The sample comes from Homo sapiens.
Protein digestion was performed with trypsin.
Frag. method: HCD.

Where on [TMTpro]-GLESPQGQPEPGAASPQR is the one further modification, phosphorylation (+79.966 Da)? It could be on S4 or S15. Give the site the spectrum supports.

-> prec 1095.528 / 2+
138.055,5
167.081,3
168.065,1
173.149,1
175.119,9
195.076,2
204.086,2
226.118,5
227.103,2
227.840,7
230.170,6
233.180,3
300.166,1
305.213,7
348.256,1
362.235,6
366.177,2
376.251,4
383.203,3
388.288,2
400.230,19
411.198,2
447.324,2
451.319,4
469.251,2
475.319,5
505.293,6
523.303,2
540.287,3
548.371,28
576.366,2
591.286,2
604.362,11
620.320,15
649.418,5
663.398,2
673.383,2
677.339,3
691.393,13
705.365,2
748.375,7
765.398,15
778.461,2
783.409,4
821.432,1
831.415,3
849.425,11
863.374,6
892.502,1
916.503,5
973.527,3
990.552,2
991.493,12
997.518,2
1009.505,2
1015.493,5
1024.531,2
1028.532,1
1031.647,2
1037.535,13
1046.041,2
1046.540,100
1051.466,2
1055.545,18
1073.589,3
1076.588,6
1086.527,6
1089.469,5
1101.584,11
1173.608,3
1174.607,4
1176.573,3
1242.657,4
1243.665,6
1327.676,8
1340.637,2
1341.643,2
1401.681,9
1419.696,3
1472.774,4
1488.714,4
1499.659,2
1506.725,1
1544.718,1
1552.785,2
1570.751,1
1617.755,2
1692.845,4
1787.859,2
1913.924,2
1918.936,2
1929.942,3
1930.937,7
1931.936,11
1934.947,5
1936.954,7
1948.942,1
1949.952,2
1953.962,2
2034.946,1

A modification at S15 accounts for b(4)+ at 691.393, b(8)+ at 1101.584 and b(10)+ at 1327.676, whereas one at S4 does not. It sits on S15: [TMTpro]-GLESPQGQPEPGAAS[Phospho]PQR.

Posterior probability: 0.99
Explained peaks:
| m/z | ion |
|---|---|
| 175.119 | y(1)+ |
| 226.118 | int(PQ) |
| 227.103 | int(PE) |
| 305.213 | cleaved tag |
| 362.235 | b(1)+ |
| 383.203 | y(3)-NH3+ |
| 400.230 | y(3)+ |
| 411.198 | int(PQGQ) |
| 447.324 | a(2)+ |
| 469.251 | y(4)-H3PO4+ |
| 475.319 | b(2)+ |
| 540.287 | y(5)-H3PO4+ |
| 576.366 | a(3)+ |
| 604.362 | b(3)+ |
| 663.398 | a(4)+ |
| 673.383 | b(4)-H2O+ |
| 691.393 | b(4)+ |
| 765.398 | y(8)-H3PO4+ |
| 863.374 | y(8)+ |
| 916.503 | b(6)+ |
| 973.527 | b(7)+ |
| 991.493 | y(10)-H3PO4+ |
| 1046.540 | prec-H3PO4++ |
| 1073.589 | a(8)+ |
| 1086.527 | prec-H2O++ |
| 1089.469 | y(10)+ |
| 1101.584 | b(8)+ |
| 1176.573 | y(12)-H3PO4+ |
| 1327.676 | b(10)+ |
| 1401.681 | y(14)-H3PO4+ |
| 1488.714 | y(15)-H3PO4+ |
| 1499.659 | y(14)+ |
| 1552.785 | b(13)+ |
| 1617.755 | y(16)-H3PO4+ |
| 1692.845 | b(15)-H3PO4+ |